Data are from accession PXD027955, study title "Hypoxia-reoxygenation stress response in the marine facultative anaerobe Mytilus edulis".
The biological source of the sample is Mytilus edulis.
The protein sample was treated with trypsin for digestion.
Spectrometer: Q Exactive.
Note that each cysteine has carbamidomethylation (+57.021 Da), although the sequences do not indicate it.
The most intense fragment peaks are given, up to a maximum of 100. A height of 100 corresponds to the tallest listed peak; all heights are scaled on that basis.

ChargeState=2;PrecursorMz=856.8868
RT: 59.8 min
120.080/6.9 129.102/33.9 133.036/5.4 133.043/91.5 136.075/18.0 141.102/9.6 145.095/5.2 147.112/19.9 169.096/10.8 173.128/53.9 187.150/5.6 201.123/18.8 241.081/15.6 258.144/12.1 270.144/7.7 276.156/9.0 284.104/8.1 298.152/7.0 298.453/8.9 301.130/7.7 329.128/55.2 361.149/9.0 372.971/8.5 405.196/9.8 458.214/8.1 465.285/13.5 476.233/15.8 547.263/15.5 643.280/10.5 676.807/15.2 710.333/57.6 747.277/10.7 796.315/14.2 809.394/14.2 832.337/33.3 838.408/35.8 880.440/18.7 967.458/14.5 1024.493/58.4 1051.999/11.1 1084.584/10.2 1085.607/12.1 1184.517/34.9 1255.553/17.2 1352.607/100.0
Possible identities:
* SICPACGSAVYAAEEK | 99%
Modifications: only the fixed ones
Chemical formula: C71H113N19O26S2
Mass error: +2.6 ppm
Explained intensity: 74%
Bonds covered: 14 of 15
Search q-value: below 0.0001
Taxon: Mytilus edulis
Order taken from the database: S1-I2
Fragment matches: y13 (1352.607) | imm. C(cam) (133.043) | y10 (1024.493) | y6 (710.333) | int. CPA (329.128) | a2 (173.128) | y11 (1184.517) | y1-H2O (129.102) | y1 (147.112) | b2 (201.123) | y8 (880.440) | imm. Y (136.075) | y12 (1255.553) | y4 (476.233) | y5 (547.263) | y13^2+ (676.807) | y9 (967.458) | y7 (809.394) | y2-H2O (258.144) | int. PA (169.096) | y3 (405.196) | int. PA-CO (141.102) | y2 (276.156) | b3 (361.149)